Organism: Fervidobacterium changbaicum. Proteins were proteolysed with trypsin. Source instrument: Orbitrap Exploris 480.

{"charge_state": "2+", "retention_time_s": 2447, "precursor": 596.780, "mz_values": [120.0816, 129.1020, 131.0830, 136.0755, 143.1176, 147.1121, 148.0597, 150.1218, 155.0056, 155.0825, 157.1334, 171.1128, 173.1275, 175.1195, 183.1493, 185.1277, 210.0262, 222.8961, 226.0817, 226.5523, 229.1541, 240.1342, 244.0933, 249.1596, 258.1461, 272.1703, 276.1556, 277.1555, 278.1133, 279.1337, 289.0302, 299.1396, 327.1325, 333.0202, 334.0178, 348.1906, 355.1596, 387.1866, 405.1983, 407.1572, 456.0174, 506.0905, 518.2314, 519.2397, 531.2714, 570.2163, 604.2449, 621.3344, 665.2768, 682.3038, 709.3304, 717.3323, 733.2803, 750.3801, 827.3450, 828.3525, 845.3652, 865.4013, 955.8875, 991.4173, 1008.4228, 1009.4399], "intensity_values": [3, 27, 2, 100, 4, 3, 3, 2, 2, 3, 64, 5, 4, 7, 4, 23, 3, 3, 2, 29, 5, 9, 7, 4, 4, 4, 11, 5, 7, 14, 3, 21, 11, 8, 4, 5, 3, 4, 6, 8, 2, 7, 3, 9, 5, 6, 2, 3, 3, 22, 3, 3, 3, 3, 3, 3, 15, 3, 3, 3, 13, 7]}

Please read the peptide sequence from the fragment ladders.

Converting the precursor at m/z 596.780 (2+) to neutral mass gives 1191.545 Da.

y-ion ladder, read starting at the C-terminus, from H2O plus a proton (19.018):
y1 148.0597: +129.0419 = E
y2 276.1556: +128.0959 = K
y3 405.1983: +129.0427 = E
y4 519.2397: +114.0414 = N
y5 682.3038: +163.0641 = Y
y6 845.3652: +163.0614 = Y
y7 1008.4228: +163.0576 = Y
Delta (MH+ - last y): 184.13 = a gap that fits A + L/I (order open)

Take a proton (1.007) as the start and read the b series from the N-terminus:
b2 185.1277: +184.1204 = a gap that fits A + L/I (order open)
b3 348.1906: +163.0629 = Y

These singly charged ions give only part of the sequence: (184.1204 Da)YYYNEKE.

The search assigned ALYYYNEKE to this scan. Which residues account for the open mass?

AL accounts for the 184.1204 gap (calc. 184.121).
The whole peptide comes to 1191.545 Da, against 1191.545 measured.

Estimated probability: 99%
Fragment annotation: 136.0755 (immonium Y), 148.0597 (y1), 157.1334 (a2), 185.1277 (b2), 226.0817 (internal NE-18), 244.0933 (internal NE), 249.1596 (internal LY-28), 258.1461 (y2-18), 276.1556 (y2), 277.1555 (internal LY), 278.1133 (internal YN), 299.1396 (internal YY-28), 327.1325 (internal YY), 348.1906 (b3), 387.1866 (y3-18), 405.1983 (y3), 407.1572 (internal YNE), 519.2397 (y4), 570.2163 (internal YYNE), 665.2768 (y5-17), 682.3038 (y5), 827.3450 (y6-18), 828.3525 (y6-18 isotope), 845.3652 (y6), 1008.4228 (y7)